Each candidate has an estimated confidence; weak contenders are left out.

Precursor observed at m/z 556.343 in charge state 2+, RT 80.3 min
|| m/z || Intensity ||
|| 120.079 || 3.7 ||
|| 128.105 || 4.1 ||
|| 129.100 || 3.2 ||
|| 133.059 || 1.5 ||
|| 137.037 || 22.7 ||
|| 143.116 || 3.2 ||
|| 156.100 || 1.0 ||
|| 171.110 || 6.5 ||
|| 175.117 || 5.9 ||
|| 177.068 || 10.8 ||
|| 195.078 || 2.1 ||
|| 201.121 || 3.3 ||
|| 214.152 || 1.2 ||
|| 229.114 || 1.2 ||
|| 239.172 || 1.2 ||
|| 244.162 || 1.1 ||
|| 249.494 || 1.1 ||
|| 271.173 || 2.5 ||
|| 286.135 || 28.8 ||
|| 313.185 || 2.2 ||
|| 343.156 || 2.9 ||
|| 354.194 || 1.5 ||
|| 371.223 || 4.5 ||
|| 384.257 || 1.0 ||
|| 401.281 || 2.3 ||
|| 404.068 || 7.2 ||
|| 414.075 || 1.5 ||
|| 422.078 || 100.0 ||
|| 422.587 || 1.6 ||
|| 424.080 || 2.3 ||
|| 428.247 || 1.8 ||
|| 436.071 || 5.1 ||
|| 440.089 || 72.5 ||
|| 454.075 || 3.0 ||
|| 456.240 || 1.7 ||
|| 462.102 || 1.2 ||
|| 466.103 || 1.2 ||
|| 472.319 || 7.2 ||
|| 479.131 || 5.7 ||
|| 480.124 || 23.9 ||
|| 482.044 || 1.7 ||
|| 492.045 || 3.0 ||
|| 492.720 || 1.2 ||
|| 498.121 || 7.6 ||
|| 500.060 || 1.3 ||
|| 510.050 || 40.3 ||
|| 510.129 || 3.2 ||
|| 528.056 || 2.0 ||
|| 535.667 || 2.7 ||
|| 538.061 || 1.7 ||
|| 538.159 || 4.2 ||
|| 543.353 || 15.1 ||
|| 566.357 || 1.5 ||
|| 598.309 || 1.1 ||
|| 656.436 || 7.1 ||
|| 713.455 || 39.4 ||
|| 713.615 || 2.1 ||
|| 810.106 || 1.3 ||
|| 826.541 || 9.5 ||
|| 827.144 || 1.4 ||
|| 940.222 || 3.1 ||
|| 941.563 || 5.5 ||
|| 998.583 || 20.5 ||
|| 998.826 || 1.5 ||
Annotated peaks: y1 +R = 175.117, y3 +IL = 401.281, y4 +A = 472.319, y5 +A = 543.353, y6 +L = 656.436, y7 +G = 713.455, y8 +L = 826.541, y9 +D = 941.563, y10 +G = 998.583, b2 +IG = 171.110, b3 +D = 286.135, b5 +LG = 456.240, y2-NH3 = 271.173, y3-NH3 = 384.257, a2 = 143.116, a5 = 428.247, internal GLAA = 313.185, internal GDLG = 343.156
Potential peptides:
  IGDLGLAAILR, 99%
Elemental formula: C50H90N14O14
Matched intensity: 31%

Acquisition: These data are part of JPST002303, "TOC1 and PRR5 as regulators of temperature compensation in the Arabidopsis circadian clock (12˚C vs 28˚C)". Origin (species): Arabidopsis thaliana. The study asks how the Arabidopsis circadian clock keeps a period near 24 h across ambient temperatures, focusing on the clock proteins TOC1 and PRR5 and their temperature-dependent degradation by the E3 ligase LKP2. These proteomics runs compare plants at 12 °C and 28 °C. Proteolysis: trypsin. Instrument: Orbitrap Exploris 480 (fragmentation by HCD).